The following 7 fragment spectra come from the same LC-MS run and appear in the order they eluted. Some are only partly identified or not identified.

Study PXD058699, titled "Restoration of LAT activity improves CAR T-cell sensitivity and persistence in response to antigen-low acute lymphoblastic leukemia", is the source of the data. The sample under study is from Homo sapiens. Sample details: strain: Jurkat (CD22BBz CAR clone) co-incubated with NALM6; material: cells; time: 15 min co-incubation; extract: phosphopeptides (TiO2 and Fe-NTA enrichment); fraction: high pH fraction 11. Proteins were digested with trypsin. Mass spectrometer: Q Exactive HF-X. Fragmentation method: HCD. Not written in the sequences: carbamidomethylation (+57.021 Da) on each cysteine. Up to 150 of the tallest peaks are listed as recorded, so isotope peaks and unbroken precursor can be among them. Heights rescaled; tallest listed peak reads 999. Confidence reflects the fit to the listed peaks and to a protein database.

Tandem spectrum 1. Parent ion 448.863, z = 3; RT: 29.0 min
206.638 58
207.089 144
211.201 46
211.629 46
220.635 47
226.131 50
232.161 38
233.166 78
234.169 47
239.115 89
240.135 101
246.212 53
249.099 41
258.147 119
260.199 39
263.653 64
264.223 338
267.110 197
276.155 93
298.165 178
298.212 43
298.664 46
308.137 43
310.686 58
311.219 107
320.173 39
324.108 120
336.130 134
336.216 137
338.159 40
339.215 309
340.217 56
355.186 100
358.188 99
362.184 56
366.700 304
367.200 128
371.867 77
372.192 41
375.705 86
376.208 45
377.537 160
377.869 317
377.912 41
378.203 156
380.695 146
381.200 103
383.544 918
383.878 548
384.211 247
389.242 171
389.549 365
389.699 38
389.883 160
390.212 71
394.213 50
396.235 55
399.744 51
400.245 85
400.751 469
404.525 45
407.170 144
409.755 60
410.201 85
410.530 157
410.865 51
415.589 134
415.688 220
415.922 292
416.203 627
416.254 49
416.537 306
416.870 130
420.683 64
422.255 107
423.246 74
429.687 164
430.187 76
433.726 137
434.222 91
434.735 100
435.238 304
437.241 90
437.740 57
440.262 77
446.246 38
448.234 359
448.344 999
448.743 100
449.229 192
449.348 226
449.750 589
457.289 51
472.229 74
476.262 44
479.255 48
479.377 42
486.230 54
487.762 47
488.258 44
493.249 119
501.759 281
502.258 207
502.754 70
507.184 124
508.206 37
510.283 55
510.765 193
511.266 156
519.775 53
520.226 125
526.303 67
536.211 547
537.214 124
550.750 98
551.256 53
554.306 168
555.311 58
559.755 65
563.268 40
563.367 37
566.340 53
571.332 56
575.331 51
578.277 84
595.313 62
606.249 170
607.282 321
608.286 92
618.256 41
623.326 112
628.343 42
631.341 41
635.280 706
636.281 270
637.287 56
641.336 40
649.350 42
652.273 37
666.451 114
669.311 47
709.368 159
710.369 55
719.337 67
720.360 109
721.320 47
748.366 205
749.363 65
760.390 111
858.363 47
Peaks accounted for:
ion	m/z
y2	276.155
y3	389.242
y4	526.303
y4++	263.653
b2	324.108
b5	652.273
y2-H2O	258.147
y5-H3PO4	595.313
y5-H3PO4++	298.165
y6-H3PO4	709.368
y6-H3PO4++	355.186
b2-H3PO4	226.131
b3-H3PO4	339.215
b4-H3PO4	440.262
b4-H2O	520.226
b4-H3PO4++	220.635
b5-H3PO4	554.306
b7-H3PO4	858.363
b7-H3PO4++	429.687
b8-H3PO4++	486.230
b9-H3PO4++	550.750
parent-H3PO4+++	416.203
y5-H3PO4++ isotope	298.664
b3-H3PO4 isotope	340.217
parent-H3PO4+++ isotope	416.537
parent-H3PO4+++ 2nd isotope	416.870
b7-H3PO4++ isotope	430.187
b9-H3PO4++ isotope	551.256
b5-H3PO4 isotope	555.311
y6-H3PO4 isotope	710.369
Possible identities: {"RS(+79.97)LTNS(+79.97)HLEK": "98%"}

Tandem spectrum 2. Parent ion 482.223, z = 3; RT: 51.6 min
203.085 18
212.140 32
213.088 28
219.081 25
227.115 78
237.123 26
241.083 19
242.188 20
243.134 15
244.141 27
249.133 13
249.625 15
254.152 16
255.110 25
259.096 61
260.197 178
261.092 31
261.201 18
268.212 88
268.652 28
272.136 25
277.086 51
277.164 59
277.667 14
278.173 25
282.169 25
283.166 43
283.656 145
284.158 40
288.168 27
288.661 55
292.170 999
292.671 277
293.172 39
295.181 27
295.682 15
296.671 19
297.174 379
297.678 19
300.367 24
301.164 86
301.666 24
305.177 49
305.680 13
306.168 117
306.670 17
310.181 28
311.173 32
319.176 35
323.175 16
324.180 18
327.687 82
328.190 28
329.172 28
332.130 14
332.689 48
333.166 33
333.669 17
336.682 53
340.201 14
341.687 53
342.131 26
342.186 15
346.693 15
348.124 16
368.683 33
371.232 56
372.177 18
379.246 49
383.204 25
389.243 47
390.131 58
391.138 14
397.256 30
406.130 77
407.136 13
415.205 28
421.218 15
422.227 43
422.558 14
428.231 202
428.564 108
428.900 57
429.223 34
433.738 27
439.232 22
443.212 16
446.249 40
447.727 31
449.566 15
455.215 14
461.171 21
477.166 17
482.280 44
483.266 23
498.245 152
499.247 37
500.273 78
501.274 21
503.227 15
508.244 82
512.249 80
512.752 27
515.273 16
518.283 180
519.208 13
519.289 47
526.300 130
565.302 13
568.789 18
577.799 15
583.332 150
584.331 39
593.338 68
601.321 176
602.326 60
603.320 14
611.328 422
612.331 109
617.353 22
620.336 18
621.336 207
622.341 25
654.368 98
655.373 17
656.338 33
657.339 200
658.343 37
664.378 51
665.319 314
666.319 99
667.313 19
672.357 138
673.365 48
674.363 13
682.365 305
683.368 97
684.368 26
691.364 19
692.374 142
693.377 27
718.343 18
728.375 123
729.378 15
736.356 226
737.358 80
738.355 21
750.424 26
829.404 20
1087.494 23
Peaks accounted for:
ion	m/z
y2	260.197
y3	389.243
y4	518.283
y5	665.319
y5++	333.166
y6	736.356
y6++	368.683
b2	244.141
b4	429.223
y2-H2O	242.188
y3-H2O	371.232
y4-H2O	500.273
y5-CH4SO	601.321
y5-CH4SO++	301.164
y6-CH4SO	672.357
y6-H2O	718.343
y6-CH4SO++	336.682
b2-NH3	227.115
b5-H3PO4	498.245
b5-H3PO4++	249.625
b6-H3PO4	611.328
b6-H3PO4++	306.168
b7-H3PO4	682.365
b7-H3PO4++	341.687
b8-H3PO4	829.404
b8-H3PO4++	415.205
b10-H3PO4	1087.494
parent-H3PO4+++	449.566
int AM(+15.99)E	348.124
int EEL	372.177
int M(+15.99)EE	406.130
int AM(+15.99)EE	477.166
y2 isotope	261.201
y5-CH4SO++ isotope	301.666
b6-H3PO4++ isotope	306.670
y5++ isotope	333.669
b7-H3PO4++ isotope	342.186
int M(+15.99)EE isotope	407.136
b5-H3PO4 isotope	499.247
y4-H2O isotope	501.274
y4 isotope	519.289
y5-CH4SO isotope	602.326
b6-H3PO4 isotope	612.331
y5 isotope	666.319
y6-CH4SO isotope	673.365
y6-CH4SO 2nd isotope	674.363
b7-H3PO4 isotope	683.368
b7-H3PO4 2nd isotope	684.368
y6 isotope	737.358
Possible identities: {"SRQGS(+79.97)LAM(+15.99)EELK": "99%"}

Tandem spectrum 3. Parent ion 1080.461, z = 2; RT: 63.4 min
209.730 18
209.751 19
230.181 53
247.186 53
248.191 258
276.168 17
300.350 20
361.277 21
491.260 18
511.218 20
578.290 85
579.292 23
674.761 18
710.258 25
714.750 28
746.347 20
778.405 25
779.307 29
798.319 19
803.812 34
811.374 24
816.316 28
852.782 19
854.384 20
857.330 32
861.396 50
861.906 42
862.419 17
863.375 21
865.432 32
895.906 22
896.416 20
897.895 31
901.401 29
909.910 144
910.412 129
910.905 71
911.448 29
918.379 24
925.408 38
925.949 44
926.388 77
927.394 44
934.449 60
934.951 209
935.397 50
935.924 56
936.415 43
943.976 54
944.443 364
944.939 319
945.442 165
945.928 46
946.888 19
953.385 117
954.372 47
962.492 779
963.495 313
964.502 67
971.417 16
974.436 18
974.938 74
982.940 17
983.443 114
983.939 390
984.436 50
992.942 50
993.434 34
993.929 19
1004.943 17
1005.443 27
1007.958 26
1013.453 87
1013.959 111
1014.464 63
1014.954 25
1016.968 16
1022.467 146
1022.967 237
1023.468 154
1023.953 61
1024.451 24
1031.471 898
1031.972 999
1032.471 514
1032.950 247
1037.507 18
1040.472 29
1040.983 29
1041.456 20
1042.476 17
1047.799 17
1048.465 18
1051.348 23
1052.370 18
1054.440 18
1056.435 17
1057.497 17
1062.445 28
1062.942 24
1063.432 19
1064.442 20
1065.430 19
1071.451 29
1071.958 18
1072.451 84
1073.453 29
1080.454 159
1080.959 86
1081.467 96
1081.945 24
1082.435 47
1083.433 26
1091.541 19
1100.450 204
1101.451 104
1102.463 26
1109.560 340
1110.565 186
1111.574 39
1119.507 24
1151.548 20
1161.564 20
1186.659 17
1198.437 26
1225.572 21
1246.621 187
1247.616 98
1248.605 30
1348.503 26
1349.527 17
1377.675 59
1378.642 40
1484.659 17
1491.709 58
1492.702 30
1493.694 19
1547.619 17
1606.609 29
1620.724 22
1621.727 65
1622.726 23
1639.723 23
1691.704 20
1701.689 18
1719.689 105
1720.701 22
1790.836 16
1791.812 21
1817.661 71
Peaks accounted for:
ion	m/z
y2	276.168
y4	491.260
y5	578.290
y7	778.405
y8	865.432
y9	962.492
y10	1109.560
y11	1246.621
y12	1377.675
y13	1491.709
y13++	746.347
y14	1620.724
y15++	861.396
b9	1051.348
b10	1198.437
y10-H2O	1091.541
y16-H3PO4	1790.836
y16-H3PO4++	895.906
y17-H3PO4++	944.443
b8-H3PO4	816.316
b9-H3PO4	953.385
b10-H3PO4	1100.450
b14-H3PO4	1484.659
parent-H3PO4++	1031.471
parent-H2O++	1071.451
parent++	1080.454
y5 isotope	579.292
y17-H3PO4++ isotope	944.939
y17-H3PO4++ 2nd isotope	945.442
y9 isotope	963.495
y9 2nd isotope	964.502
parent-H3PO4++ isotope	1031.972
parent-H3PO4++ 2nd isotope	1032.471
parent-H2O++ isotope	1071.958
parent++ isotope	1080.959
parent++ 2nd isotope	1081.467
b10-H3PO4 isotope	1101.451
b10-H3PO4 2nd isotope	1102.463
y10 isotope	1110.565
y10 2nd isotope	1111.574
y11 isotope	1247.616
y13 isotope	1492.702
y13 2nd isotope	1493.694
Possible identities: {"SSPS(+79.97)TENMHFPSSISSQTR": "80%", "S(+79.97)SPSTENMHFPSSISSQTR": "15%"}
Localization is not certain.

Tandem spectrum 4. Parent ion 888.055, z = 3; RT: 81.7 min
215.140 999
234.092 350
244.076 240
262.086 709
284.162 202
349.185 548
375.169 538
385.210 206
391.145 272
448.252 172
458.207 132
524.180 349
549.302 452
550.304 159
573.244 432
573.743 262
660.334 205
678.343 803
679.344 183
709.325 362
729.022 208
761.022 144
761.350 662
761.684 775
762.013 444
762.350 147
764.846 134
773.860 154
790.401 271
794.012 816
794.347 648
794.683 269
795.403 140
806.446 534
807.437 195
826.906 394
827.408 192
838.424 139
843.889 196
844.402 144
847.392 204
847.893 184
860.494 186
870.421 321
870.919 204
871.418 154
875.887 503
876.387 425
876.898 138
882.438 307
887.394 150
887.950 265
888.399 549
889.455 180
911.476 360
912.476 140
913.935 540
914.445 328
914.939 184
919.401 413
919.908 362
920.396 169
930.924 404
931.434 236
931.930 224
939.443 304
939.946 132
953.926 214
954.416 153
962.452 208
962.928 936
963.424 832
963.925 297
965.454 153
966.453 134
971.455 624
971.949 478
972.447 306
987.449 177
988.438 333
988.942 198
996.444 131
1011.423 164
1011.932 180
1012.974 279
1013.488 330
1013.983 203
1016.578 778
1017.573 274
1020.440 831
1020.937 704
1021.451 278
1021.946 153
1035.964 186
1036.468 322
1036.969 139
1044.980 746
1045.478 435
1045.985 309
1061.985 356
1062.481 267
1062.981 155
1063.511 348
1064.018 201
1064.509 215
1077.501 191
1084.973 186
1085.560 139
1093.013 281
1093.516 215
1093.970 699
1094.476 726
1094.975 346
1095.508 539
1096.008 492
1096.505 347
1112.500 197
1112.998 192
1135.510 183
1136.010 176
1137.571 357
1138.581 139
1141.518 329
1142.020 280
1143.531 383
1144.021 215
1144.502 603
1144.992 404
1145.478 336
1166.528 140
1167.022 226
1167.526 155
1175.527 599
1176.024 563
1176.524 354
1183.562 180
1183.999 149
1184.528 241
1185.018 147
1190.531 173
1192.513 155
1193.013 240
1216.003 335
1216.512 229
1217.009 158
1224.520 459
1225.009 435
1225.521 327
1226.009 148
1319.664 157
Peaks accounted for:
ion	m/z
y3	349.185
y4	448.252
y5	549.302
y6	678.343
y7	806.446
y9	1016.578
y10	1183.562
y12++	709.325
y13++	773.860
y14++	847.392
y15++	875.887
y16++	919.401
y17++	962.928
y18++	1020.440
y19++	1093.970
y20++	1144.502
y21++	1224.520
b2	215.140
b3	375.169
y6-H2O	660.334
y10-NH3	1166.528
y12-H3PO4	1319.664
y13-H2O++	764.846
y15-H3PO4++	826.906
y15-CH4SO++	843.889
y16-H3PO4++	870.421
y17-H3PO4++	913.935
y17-CH4SO++	930.924
y17-H2O++	953.926
y17-NH3++	954.416
y18-H3PO4++	971.455
y18-CH4SO++	988.438
y18-H2O++	1011.423
y19-H3PO4++	1044.980
y19-H2O++	1084.973
y20-H3PO4++	1095.508
y20-CH4SO++	1112.500
y20-H2O++	1135.510
y21-H3PO4++	1175.527
y21-NH3++	1216.003
b4-H2O	458.207
b21-NH3++	1192.513
int CT-CO	234.092
int CT-H2O	244.076
int CT	262.086
int CTFD	524.180
y5 isotope	550.304
y6 isotope	679.344
y15-H3PO4++ isotope	827.408
y14++ isotope	847.893
y16-H3PO4++ isotope	870.919
y16-H3PO4++ 2nd isotope	871.418
y15++ isotope	876.387
y16++ isotope	919.908
y17-CH4SO++ isotope	931.434
y17-CH4SO++ 2nd isotope	931.930
y17++ isotope	963.424
y17++ 2nd isotope	963.925
y18-H3PO4++ isotope	971.949
y18-H3PO4++ 2nd isotope	972.447
y18-CH4SO++ isotope	988.942
y18-H2O++ isotope	1011.932
y9 isotope	1017.573
y18++ isotope	1020.937
y19-H3PO4++ isotope	1045.478
y19-H3PO4++ 2nd isotope	1045.985
y19++ isotope	1094.476
y19++ 2nd isotope	1094.975
y20-H3PO4++ isotope	1096.008
y20-H3PO4++ 2nd isotope	1096.505
y20-CH4SO++ isotope	1112.998
y20-H2O++ isotope	1136.010
y10-NH3 isotope	1167.526
y21-H3PO4++ isotope	1176.024
y21-H3PO4++ 2nd isotope	1176.524
b21-NH3++ isotope	1193.013
y21-NH3++ isotope	1216.512
y21-NH3++ 2nd isotope	1217.009
Possible identities: {"TICTFDSSGFESM(+15.99)S(+79.97)PIKETVSSR": "90%", "TICTFDSSGFES(+79.97)M(+15.99)SPIKETVSSR": "10%"}
Localization is not certain.

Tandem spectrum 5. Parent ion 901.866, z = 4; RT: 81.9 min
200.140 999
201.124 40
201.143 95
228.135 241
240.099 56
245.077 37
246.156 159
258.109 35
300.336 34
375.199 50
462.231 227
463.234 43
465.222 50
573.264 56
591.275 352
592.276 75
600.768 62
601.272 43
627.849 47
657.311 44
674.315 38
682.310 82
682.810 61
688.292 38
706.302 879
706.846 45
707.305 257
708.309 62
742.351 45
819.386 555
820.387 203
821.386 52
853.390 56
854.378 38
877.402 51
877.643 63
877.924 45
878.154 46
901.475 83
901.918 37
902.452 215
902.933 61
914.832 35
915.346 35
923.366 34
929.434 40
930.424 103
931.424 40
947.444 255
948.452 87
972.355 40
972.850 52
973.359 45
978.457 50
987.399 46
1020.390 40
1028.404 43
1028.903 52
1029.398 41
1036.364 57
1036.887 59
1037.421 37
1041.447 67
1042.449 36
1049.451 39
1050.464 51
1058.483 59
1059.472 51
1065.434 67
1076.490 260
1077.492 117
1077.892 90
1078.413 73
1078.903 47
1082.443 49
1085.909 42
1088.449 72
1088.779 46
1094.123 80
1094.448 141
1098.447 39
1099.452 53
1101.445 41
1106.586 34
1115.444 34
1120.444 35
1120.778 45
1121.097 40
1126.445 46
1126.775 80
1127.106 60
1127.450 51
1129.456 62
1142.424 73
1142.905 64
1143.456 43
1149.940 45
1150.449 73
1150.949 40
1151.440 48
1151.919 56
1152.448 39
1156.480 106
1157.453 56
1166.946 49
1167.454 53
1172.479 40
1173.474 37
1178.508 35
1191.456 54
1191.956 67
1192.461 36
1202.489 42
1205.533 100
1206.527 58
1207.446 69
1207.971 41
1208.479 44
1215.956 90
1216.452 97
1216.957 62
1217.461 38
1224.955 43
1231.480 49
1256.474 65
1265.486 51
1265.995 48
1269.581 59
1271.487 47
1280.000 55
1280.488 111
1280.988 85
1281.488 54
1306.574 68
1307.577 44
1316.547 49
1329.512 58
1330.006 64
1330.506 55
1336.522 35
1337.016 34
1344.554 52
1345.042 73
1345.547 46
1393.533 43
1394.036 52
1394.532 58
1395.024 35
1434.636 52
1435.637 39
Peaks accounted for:
ion	m/z
y2	246.156
y3	375.199
y4	462.231
y5	591.275
y6	706.302
y7	819.386
y8	947.444
y9	1076.490
y10	1205.533
y11	1306.574
y12	1434.636
y28+++	1126.445
b2	228.135
b18++	1085.909
b19++	1149.940
b22++	1329.512
b23++	1393.533
b28+++	1120.444
y5-H2O	573.264
y6-H2O	688.292
y8-H2O	929.434
y8-NH3	930.424
y8-H2O++	465.222
y9-H2O	1058.483
y22-H3PO4++	1316.547
b20-H2O++	1191.456
b21-NH3++	1256.474
b23-H3PO4++	1344.554
a2	200.140
int EQ-H2O	240.099
int DE	245.077
int EQ	258.109
a2 isotope	201.143
y4 isotope	463.234
y5 isotope	592.276
y6 isotope	707.305
y6 2nd isotope	708.309
y7 isotope	820.387
y7 2nd isotope	821.386
y8-NH3 isotope	931.424
y8 isotope	948.452
y9 isotope	1077.492
b28+++ isotope	1120.778
y28+++ isotope	1126.775
y28+++ 2nd isotope	1127.106
y28+++ 3rd isotope	1127.450
b19++ isotope	1150.449
b19++ 2nd isotope	1150.949
b19++ 3rd isotope	1151.440
b20-H2O++ isotope	1191.956
b20-H2O++ 2nd isotope	1192.461
y10 isotope	1206.527
y11 isotope	1307.577
b22++ isotope	1330.006
b22++ 2nd isotope	1330.506
b23++ isotope	1394.036
b23++ 2nd isotope	1394.532
b23++ 3rd isotope	1395.024
y12 isotope	1435.637
Possible identities: {"NIDDASQMDLFHRDS(+79.97)DDDQTEEQLDESEAR": "60%", "NIDDAS(+79.97)QMDLFHRDSDDDQTEEQLDESEAR": "40%"}
Localization is not certain.

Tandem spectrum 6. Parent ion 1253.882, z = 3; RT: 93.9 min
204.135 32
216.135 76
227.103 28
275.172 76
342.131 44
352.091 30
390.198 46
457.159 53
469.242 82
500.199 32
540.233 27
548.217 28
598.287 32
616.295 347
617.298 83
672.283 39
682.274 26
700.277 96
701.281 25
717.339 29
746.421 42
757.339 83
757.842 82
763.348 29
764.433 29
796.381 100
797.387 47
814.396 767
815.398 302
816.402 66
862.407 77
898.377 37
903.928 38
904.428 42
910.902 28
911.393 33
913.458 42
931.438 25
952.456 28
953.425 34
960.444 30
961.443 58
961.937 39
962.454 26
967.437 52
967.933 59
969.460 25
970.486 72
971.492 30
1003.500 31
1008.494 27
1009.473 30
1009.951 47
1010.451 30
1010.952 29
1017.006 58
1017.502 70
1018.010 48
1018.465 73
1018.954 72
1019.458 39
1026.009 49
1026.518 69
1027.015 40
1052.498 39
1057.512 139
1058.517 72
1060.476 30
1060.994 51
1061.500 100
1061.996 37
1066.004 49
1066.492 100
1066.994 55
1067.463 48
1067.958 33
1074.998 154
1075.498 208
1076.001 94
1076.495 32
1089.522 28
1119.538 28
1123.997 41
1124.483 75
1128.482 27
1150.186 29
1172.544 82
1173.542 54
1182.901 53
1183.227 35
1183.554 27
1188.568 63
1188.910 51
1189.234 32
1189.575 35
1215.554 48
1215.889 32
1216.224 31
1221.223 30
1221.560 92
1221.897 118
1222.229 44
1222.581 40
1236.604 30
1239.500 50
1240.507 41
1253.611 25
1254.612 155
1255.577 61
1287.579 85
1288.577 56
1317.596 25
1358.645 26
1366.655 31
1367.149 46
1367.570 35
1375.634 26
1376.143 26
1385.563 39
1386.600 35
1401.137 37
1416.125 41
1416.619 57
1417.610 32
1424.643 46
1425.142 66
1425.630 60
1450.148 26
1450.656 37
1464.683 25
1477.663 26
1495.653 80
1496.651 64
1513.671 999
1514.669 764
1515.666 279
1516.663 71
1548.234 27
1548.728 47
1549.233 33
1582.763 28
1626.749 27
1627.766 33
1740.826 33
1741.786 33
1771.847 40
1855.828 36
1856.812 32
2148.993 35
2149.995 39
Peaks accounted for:
ion	m/z
y2	204.135
y3	275.172
y4	390.198
y6	616.295
y7	717.339
y8	814.396
y9	913.458
y10	970.486
y11	1057.512
y12	1172.544
y13	1287.579
y15	1513.671
y15++	757.339
y16	1626.749
y18	1855.828
b2	216.135
b7	763.348
b8	862.407
b19++	1123.997
y6-H2O	598.287
y8-H2O	796.381
y15-H2O	1495.653
y27-H3PO4++	1450.148
y29-H3PO4++	1548.234
b5-H3PO4	469.242
b8-H3PO4	764.433
b9-H3PO4	931.438
b10-H3PO4	1060.476
b11-H3PO4	1188.568
b12-H3PO4	1317.596
b13-H3PO4	1464.683
b16-H3PO4++	903.928
b17-H3PO4++	961.443
b18-H3PO4++	1018.465
b19-H3PO4	2148.993
b19-H3PO4++	1074.998
b26-H3PO4++	1424.643
parent-H3PO4+++	1221.223
int PE	227.103
int PED	342.131
int PSS(+79.97)	352.091
int PEDD	457.159
int PTPED	540.233
int PSS(+79.97)PV	548.217
y6 isotope	617.298
y15++ isotope	757.842
y8-H2O isotope	797.387
y8 isotope	815.398
y8 2nd isotope	816.402
b16-H3PO4++ isotope	904.428
b17-H3PO4++ isotope	961.937
y10 isotope	971.492
y11 isotope	1058.517
b19-H3PO4++ isotope	1075.498
b19-H3PO4++ 2nd isotope	1076.001
b19-H3PO4++ 3rd isotope	1076.495
y12 isotope	1173.542
b11-H3PO4 isotope	1189.575
parent-H3PO4+++ isotope	1221.560
parent-H3PO4+++ 2nd isotope	1221.897
parent-H3PO4+++ 3rd isotope	1222.229
y13 isotope	1288.577
b26-H3PO4++ isotope	1425.142
y27-H3PO4++ isotope	1450.656
y15-H2O isotope	1496.651
y15 isotope	1514.669
y15 2nd isotope	1515.666
y15 3rd isotope	1516.663
y29-H3PO4++ isotope	1548.728
y29-H3PO4++ 2nd isotope	1549.233
y16 isotope	1627.766
b19-H3PO4 isotope	2149.995
Possible identities: {"SKPSS(+79.97)PVVS(+79.97)EKEFNLDDNIPEDDSGVPTPEDAGK": "75%", "SKPS(+79.97)SPVVS(+79.97)EKEFNLDDNIPEDDSGVPTPEDAGK": "25%"}
Localization is not certain.

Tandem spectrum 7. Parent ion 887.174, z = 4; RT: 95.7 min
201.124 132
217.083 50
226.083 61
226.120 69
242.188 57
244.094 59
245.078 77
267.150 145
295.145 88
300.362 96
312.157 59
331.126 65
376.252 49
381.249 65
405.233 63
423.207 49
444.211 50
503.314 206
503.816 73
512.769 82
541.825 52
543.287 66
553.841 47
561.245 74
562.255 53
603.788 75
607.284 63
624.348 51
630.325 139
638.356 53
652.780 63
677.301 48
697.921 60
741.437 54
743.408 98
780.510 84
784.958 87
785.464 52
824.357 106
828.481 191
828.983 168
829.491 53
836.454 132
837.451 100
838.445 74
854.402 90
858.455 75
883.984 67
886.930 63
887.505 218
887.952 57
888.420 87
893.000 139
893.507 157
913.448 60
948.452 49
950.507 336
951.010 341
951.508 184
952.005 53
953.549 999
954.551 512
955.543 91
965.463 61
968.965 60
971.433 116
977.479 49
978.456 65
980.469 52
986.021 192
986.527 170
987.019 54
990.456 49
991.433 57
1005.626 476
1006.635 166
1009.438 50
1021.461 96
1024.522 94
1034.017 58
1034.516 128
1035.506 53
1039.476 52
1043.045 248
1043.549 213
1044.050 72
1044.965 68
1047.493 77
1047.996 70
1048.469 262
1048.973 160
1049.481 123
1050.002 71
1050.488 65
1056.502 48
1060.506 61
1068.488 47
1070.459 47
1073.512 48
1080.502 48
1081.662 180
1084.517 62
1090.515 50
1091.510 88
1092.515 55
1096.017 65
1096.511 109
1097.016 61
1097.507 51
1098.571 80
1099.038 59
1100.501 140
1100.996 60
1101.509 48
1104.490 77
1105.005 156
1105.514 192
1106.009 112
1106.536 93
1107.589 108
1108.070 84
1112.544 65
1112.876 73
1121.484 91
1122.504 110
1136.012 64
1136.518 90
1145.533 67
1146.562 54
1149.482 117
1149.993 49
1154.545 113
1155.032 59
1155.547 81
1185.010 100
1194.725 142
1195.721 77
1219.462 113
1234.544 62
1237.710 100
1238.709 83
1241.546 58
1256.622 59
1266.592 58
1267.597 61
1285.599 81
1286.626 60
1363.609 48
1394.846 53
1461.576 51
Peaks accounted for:
ion	m/z
y5	543.287
y6	630.325
y7	743.408
y9	953.549
y10	1081.662
y11	1194.725
y13	1394.846
y13++	697.921
y14++	741.437
y15++	784.958
y16++	828.481
y17++	893.000
y18++	950.507
y19++	986.021
y20++	1043.045
y21++	1107.589
y27+++	980.469
b2	201.124
b4	444.211
b5	607.284
b10	1219.462
b12	1461.576
y17-H2O++	883.984
y20-NH3++	1034.516
y21-H2O++	1098.571
y21-NH3++	1099.038
b3-H2O	312.157
b10-H3PO4	1121.484
b10-H3PO4++	561.245
b11-H3PO4	1234.544
b12-H3PO4	1363.609
int SEN	331.126
y15++ isotope	785.464
y16++ isotope	828.983
y16++ 2nd isotope	829.491
y17++ isotope	893.507
y18++ isotope	951.010
y18++ 2nd isotope	951.508
y18++ 3rd isotope	952.005
y9 isotope	954.551
y19++ isotope	986.527
y20++ isotope	1043.549
y20++ 2nd isotope	1044.050
y11 isotope	1195.721
Possible identities: {"ISENYSDKS(+79.97)DIENADESSSSILKPLISPAAER": "50%", "ISENYS(+79.97)DKSDIENADESSSSILKPLISPAAER": "45%"}
Localization is not certain.